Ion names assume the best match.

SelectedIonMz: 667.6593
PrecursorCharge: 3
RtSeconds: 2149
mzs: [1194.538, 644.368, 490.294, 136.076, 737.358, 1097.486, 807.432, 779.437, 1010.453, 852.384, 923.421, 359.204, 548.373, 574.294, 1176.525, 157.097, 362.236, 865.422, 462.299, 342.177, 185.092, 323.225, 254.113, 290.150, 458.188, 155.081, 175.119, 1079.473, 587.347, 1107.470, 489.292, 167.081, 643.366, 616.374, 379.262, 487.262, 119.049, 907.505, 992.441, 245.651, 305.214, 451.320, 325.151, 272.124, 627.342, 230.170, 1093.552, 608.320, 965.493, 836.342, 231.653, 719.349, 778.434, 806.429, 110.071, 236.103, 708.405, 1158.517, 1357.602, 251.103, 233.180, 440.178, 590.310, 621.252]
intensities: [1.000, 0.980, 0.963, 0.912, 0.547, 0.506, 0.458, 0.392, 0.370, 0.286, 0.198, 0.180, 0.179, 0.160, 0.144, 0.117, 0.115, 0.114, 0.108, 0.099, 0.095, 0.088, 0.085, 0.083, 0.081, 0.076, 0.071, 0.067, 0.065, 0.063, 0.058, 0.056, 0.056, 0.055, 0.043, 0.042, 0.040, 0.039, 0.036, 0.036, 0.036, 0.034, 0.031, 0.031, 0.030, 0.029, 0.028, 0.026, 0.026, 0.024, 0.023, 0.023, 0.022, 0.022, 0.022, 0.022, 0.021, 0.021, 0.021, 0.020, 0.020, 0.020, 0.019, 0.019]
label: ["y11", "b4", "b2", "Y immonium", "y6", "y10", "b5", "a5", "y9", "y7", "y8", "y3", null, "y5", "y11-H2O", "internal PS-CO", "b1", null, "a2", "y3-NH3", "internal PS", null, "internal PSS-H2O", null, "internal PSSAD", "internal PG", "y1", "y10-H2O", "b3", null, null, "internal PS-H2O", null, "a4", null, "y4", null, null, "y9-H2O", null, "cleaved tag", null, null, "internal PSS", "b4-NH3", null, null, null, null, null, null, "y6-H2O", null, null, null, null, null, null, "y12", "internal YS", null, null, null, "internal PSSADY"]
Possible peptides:
#1 (tmtpro)-GQPGYPSSADYSQPSR - high, 99%
PTMs: a TMTpro tag on the N-terminus; Protein match: Protein bassoon (Bsn, O88778); Residues: 3690-3705; Protein's organism: Rattus norvegicus; Observed mass: 1999.956 Da; Stretches of unproven order: P14-S15

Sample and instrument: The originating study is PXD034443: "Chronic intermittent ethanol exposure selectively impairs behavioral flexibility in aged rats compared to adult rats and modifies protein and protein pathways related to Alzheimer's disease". In terms of species, the sample is from Rattus norvegicus. Sample conditions: material: hippocampus; time: aged (70 weeks old at start); tmt mix: ethanol gavage and water gavage rats; fraction: 16. Enzyme used for proteolysis: trypsin. The instrument in this experiment was Q Exactive HF.